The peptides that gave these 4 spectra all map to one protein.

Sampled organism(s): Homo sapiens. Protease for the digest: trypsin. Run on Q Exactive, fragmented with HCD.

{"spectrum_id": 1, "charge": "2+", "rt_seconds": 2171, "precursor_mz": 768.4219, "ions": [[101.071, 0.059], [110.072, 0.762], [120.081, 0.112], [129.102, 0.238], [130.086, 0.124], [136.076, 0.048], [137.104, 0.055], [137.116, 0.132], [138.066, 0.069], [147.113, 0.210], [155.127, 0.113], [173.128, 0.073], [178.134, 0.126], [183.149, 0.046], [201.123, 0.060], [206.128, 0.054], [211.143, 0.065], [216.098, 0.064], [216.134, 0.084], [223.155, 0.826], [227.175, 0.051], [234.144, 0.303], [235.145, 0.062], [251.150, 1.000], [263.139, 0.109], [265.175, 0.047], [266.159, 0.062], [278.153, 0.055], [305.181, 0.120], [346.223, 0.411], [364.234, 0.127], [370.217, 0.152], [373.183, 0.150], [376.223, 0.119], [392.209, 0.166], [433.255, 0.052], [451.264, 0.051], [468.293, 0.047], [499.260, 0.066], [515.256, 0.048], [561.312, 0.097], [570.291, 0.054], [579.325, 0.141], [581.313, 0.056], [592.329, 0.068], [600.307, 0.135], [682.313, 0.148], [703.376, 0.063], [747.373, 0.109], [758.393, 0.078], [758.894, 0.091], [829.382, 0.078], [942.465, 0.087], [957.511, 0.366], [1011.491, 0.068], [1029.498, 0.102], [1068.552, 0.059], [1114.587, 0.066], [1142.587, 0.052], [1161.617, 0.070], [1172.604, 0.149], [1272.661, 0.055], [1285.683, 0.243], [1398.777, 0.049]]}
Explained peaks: Q immonium 101.071 | H immonium 110.072 | F immonium 120.081 | y1-H2O 137.116 | y1 155.127 | int. LS-CO 173.128 | int. PL-CO 183.149 | int. LS 201.123 | int. PL 211.143 | int. SQ 216.098 | a2 223.155 | int. LL 227.175 | b2 251.150 | y2-H2O 265.175 | y2-NH3 266.159 | b3-H2O 346.223 | b3 364.234 | y3 370.217 | b4-H2O 433.255 | b4 451.264 | y4 499.260 | b5-H2O 561.312 | b5 579.325 | y5 600.307 | y6 747.373 | y8 957.511 | y9-NH3 1068.552 | y10 1172.604 | y11 1285.683 | y12 1398.777
Likeliest peptide: HLLSQPLFTESQK(+8.01) (99%)

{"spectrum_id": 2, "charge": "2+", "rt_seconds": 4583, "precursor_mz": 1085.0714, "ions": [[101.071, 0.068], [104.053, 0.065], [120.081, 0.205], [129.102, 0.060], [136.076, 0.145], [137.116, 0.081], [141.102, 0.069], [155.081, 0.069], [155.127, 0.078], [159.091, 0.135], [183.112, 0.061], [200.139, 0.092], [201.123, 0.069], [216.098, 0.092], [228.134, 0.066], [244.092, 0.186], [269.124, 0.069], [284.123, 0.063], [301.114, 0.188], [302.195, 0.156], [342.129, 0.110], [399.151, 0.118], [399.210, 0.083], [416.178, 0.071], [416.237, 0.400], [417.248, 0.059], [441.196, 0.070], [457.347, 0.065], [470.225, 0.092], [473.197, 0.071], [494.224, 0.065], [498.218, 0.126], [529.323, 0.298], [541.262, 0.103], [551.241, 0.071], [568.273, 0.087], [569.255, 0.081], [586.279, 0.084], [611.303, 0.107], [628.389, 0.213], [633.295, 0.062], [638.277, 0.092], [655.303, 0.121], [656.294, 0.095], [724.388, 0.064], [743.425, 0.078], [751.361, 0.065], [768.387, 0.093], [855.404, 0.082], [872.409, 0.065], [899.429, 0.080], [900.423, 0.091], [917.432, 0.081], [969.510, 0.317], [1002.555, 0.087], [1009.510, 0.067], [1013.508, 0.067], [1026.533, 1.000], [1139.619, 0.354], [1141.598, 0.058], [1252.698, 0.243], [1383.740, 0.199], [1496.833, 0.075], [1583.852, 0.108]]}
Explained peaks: M immonium 104.053 | F immonium 120.081 | y1-H2O 137.116 | b2-H2O 155.081 | y1 155.127 | int. LS-H2O 183.112 | int. IN-CO 200.139 | int. LS 201.123 | int. TN 216.098 | int. IN 228.134 | int. NE 244.092 | b3-H2O 269.124 | int. GPE 284.123 | int. NEG 301.114 | y2 302.195 | int. PED 342.129 | b4-NH3 399.151 | y3-NH3 399.210 | b4 416.178 | y3 416.237 | int. PEDV 441.196 | b5 473.197 | y4 529.323 | b6-H2O 568.273 | b6-NH3 569.255 | b6 586.279 | y5 628.389 | b7-H2O 655.303 | b7-NH3 656.294 | y6 743.425 | b8-H2O 768.387 | b9-H2O 899.429 | b9-NH3 900.423 | b9 917.432 | y8 969.510 | y9-NH3 1009.510 | b10-NH3 1013.508 | y9 1026.533 | y10 1139.619 | y11 1252.698 | y12 1383.740 | y13 1496.833 | y14 1583.852
Likeliest peptide: ATNEGLSLMLIGPEDVINFK(+8.01) (99%)

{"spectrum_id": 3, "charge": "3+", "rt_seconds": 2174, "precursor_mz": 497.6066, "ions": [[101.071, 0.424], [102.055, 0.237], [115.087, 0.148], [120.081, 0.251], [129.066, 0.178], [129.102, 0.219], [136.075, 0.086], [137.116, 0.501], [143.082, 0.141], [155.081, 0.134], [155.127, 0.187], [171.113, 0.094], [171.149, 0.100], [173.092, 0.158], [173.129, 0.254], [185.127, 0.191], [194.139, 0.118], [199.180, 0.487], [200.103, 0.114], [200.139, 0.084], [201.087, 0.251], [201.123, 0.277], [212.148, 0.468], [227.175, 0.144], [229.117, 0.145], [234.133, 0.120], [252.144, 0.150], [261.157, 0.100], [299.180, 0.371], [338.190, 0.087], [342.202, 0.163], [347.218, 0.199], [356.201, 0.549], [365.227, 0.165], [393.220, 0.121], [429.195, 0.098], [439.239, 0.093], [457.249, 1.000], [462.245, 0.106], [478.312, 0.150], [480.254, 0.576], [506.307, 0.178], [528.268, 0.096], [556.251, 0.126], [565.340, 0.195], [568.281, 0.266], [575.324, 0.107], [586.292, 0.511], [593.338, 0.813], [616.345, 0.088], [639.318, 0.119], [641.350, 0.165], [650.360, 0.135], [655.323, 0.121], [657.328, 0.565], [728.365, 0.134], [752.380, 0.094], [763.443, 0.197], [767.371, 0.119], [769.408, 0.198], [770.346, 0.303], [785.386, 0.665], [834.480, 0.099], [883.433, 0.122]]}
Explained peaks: int. GA-CO 101.071 | E immonium 102.055 | int. AA-CO 115.087 | int. GA 129.066 | y1-H2O 137.116 | int. AA 143.082 | y1 155.127 | int. LG 171.113 | int. AE-CO 173.092 | y2-H2O 194.139 | int. IL-CO 199.180 | int. GAA 200.103 | int. AE 201.087 | int. LD-CO 201.123 | y2 212.148 | int. IL 227.175 | int. LD 229.117 | b2-H2O 234.133 | b2 252.144 | y3 299.180 | y4-H2O 338.190 | int. LDI 342.202 | b3-H2O 347.218 | y4 356.201 | b3 365.227 | y5-H2O 439.239 | y5 457.249 | b4-H2O 462.245 | int. K(+8.01)LDI 478.312 | b4 480.254 | a5 565.340 | y6-H2O 568.281 | b5-H2O 575.324 | y6 586.292 | b5 593.338 | y7-H2O 639.318 | y7 657.328 | y8 728.365 | b7 763.443 | y9-H2O 767.371 | y9 785.386 | b8 834.480
Likeliest peptide: DK(+8.01)LDILGAAETGSGK(+8.01) (99%)

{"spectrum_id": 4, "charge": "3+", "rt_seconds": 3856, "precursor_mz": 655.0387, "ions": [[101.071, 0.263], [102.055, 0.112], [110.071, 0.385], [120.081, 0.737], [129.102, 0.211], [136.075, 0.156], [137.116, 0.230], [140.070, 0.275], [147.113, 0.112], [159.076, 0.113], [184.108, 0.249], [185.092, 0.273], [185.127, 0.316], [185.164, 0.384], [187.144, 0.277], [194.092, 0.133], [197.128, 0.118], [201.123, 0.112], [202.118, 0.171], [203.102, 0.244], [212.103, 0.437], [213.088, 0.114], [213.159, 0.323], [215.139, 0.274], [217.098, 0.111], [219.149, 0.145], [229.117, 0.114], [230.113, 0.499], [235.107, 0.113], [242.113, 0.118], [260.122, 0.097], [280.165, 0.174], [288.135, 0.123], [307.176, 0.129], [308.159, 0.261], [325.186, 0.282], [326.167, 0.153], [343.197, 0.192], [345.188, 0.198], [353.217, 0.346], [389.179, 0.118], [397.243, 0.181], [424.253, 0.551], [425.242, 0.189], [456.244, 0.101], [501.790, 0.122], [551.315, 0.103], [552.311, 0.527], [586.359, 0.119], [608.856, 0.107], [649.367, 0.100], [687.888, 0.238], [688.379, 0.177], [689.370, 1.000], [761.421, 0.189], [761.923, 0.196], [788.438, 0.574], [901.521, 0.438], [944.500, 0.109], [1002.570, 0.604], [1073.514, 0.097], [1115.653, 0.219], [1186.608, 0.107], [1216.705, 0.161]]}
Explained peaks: a1 101.071 | H immonium 110.071 | F immonium 120.081 | int. SA 159.076 | y1 185.127 | int. LV-CO 185.164 | int. TL-CO 187.144 | int. TL-H2O 197.128 | a2 202.118 | b2-H2O 212.103 | b2-NH3 213.088 | int. LV 213.159 | int. TL 215.139 | int. FS-H2O 217.098 | b2 230.113 | int. FS 235.107 | int. SAT-H2O 242.113 | int. SAT 260.122 | b3-H2O 325.186 | b3-NH3 326.167 | b3 343.197 | y6^2 345.188 | y3 353.217 | y4 424.253 | b4-NH3 425.242 | y9^2 501.790 | y5 552.311 | y11^2 608.856 | precursor-NH3^3 649.367 | y13^2 687.888 | y6 689.370 | y14^2 761.421 | y14^2 13C 761.923 | y7 788.438 | y8 901.521 | b9-NH3 944.500 | y9 1002.570 | y10 1115.653 | y11 1216.705
Likeliest peptide: QTLVFSATLTLVHQAPAR(+10.01) (99%)

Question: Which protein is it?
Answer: ATP-dependent RNA helicase DDX24 (DDX24, Q9GZR7).

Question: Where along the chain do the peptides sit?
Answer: DKLDILGAAETGSGK (229-243), QTLVFSATLTLVHQAPAR (502-519), ATNEGLSLMLIGPEDVINFK (681-700), HLLSQPLFTESQK (794-806).

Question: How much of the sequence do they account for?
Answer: 8% of the protein: 66 of 859 residues.